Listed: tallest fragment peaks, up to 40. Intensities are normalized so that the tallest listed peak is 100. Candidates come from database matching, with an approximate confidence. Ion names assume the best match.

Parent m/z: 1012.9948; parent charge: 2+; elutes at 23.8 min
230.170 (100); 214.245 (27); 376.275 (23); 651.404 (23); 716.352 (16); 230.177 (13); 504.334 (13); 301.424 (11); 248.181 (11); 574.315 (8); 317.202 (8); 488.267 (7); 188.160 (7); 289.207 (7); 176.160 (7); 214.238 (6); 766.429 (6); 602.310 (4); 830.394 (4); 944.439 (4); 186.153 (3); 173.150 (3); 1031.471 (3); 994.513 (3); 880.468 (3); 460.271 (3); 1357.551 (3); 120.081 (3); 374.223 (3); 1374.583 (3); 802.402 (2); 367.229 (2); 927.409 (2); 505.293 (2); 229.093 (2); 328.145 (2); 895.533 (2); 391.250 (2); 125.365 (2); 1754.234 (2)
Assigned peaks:
376.28  y1 +K[TMT6plex]
504.33  y2 +Q
651.40  y3 +F
766.43  y4 +D
880.47  y5 +N
994.51  y6 +N
317.20  b1 +[TMT6plex]-S
374.22  b2 +G
488.27  b3 +N
602.31  b4 +N
716.35  b5 +N
830.39  b6 +N
944.44  b7 +N
1031.47  b8 +S
1374.58  b11 +NND
927.41  b7-NH3
1357.55  b11-NH3
289.21  a1
460.27  a3
574.32  a4
802.40  a6
120.08  immonium F
230.17  whole tag
Possible identities:
1. [TMT6plex]-SGNNNNNSNNDFQK[TMT6plex] [99%]
Modifications: a TMT 6/10/11-plex tag on the N-terminus and a TMT 6/10/11-plex tag on K14
Elemental formula: C76[13C]8H131N25[15N]2O31
Calculated mass: 2023.9713 Da
Matched intensity: 70%
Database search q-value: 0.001
Source protein: Thyroid hormone receptor-associated protein 3 (Thrap3, Q569Z6)
Protein positions: 845-858
Protein's organism: Mus musculus
Neutral mass: 2023.975 Da
Cleavage: one end was not made by the enzyme

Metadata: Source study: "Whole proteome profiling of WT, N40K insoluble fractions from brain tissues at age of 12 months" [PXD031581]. organism=Mus musculus. Experimental condition: run type: fraction series; material: hippocampus; time: 12 months of age; extract: RIPA-insoluble fraction (8 M urea, 2% SDS); tmt mix: wild type and N40K transgenic; fraction: 33. Cleaved with trypsin. The peptide ions were fragmented by HCD; the mass spectrometer was Q Exactive HF.